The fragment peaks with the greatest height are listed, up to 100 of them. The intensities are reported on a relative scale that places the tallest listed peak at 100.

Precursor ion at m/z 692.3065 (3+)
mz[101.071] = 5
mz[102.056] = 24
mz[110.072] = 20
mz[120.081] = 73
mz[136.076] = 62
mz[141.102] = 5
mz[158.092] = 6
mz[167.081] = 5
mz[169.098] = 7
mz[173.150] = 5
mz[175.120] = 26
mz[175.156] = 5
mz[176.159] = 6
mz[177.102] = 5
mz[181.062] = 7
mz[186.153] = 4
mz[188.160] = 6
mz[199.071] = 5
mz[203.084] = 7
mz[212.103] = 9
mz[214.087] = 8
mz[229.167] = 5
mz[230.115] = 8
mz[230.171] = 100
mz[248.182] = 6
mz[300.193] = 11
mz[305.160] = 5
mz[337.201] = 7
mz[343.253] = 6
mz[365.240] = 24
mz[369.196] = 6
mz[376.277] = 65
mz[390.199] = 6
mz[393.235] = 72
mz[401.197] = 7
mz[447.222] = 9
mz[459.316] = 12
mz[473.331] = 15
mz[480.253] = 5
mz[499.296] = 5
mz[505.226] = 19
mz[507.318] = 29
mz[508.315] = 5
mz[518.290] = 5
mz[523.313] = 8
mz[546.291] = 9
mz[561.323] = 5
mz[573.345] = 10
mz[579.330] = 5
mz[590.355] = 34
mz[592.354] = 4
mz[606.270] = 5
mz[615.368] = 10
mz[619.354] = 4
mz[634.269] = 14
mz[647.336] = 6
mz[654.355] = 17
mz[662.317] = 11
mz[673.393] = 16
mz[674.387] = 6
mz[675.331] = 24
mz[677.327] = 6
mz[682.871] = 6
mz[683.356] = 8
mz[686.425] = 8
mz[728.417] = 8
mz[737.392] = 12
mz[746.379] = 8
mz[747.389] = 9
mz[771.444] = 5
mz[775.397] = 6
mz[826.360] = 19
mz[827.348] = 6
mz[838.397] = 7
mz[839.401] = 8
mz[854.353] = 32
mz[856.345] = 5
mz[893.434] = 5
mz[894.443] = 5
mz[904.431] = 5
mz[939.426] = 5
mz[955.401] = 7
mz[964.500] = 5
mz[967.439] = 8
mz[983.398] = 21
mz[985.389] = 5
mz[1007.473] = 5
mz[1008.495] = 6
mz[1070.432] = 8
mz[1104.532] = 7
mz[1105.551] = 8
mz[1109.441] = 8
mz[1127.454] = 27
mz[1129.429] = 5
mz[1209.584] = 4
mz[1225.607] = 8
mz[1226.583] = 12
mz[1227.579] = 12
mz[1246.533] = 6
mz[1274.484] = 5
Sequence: (tmt)-C(cam)DEGYESGFM(ox)M(ox)MK(tmt), probability 85%; alternatively (tmt)-C(cam)DEGYESGFM(ox)MM(ox)K(tmt), probability 10%
Modifications: a TMT 6/10/11-plex tag on the N-terminus, carbamidomethylation on C1, oxidation on M10, oxidation on M11 and a TMT 6/10/11-plex tag on K13 | Molecular formula: C81[13C]8H137N17[15N]2O29S4 | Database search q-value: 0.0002 | Observed mass: 2073.898 Da
Marked peaks for the first candidate: y1 at 376.277 | y2 at 507.318 | y3 at 654.355 | y4^2+ at 401.197 | b1 at 390.199 | b2 at 505.226 | b3 at 634.269 | b5 at 854.353 | b6 at 983.398 | b7 at 1070.432 | b8 at 1127.454 | y3-CH4SO at 590.355 | y4-CH4SO at 737.392 | y4-CH4SO^2+ at 369.196 | b8-H2O at 1109.441 | a3 at 606.270 | a5 at 826.360 | a6 at 955.401 | imm E at 102.056 | imm F at 120.081 | imm Y at 136.076 | whole tag at 230.171

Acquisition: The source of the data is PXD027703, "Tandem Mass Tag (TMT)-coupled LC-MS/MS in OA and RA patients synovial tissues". Derived from Homo sapiens. Sample conditions: run type: fraction series; material: synovial tissue; mixed groups: rheumatoid arthritis pools and osteoarthritis pools; extract: high pH reversed-phase peptide fraction. The peptides result from digestion with trypsin. For these measurements the instrument was Q Exactive and fragmentation was done by HCD.